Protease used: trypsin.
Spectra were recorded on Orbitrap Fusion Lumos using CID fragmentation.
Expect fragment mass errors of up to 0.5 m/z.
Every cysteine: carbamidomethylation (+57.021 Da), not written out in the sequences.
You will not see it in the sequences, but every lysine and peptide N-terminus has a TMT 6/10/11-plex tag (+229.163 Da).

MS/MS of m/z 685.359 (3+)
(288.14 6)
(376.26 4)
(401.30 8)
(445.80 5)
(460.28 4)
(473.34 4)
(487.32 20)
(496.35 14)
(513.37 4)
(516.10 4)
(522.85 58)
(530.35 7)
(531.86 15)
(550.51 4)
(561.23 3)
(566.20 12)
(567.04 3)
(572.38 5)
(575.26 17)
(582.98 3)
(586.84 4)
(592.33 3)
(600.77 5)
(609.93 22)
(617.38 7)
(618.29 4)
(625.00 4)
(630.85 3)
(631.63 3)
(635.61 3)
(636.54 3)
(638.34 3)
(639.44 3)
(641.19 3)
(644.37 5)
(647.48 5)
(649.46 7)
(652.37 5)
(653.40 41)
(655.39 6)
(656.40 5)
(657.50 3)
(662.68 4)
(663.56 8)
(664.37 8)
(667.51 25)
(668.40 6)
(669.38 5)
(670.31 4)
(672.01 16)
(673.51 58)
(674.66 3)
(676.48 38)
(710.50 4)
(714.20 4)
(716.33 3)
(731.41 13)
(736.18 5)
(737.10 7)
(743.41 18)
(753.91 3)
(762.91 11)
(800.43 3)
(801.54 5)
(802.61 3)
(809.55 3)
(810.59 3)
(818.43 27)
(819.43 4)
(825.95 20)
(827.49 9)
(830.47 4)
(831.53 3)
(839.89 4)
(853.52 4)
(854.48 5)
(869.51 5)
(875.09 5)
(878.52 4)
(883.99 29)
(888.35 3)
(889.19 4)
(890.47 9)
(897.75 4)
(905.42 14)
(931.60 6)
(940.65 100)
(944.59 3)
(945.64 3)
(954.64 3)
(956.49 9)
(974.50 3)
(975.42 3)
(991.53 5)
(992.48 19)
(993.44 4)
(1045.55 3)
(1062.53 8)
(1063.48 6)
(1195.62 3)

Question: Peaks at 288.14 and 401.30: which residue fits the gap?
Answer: Delta = 113.16; match: leucine or isoleucine (L/I) (residue mass 113.08).

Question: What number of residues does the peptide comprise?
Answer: 17 residues in total.

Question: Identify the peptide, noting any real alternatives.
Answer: TEPSVFTASSSNSELIR
Conf.: 99%

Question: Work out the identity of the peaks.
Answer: 288.14 (y2), 401.30 (y3), 460.28 (b2), 522.85 (b8-H2O++), 530.35 (y4), 531.86 (b8++), 566.20 (b9-H2O++), 575.26 (b9++), 609.93 (b10-H2O++), 617.38 (y5), 644.37 (b4), 653.40 (b11-H2O++), 731.41 (y6), 743.41 (b5), 762.91 (b13++), 800.43 (y7-H2O), 818.43 (y7), 819.43 (y7 isotope), 827.49 (b14++), 883.99 (b15++), 890.47 (b6), 905.42 (y8), 940.65 (b16++), 991.53 (b7), 992.48 (y9), 993.44 (y9 isotope), 1062.53 (b8)

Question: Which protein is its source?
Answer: Deubiquitinating protein VCPIP1 (VCPIP1, Q96JH7), residues 1067 to 1083.

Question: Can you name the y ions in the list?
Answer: y2, y3, y4, y5, y6, y7, y8 and y9.

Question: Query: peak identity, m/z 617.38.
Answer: Ion: y5. m/z: 617.38. Corresponds to the last 5 residues (SELIR), charge 1+.

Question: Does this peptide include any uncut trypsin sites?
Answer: No missed cleavages.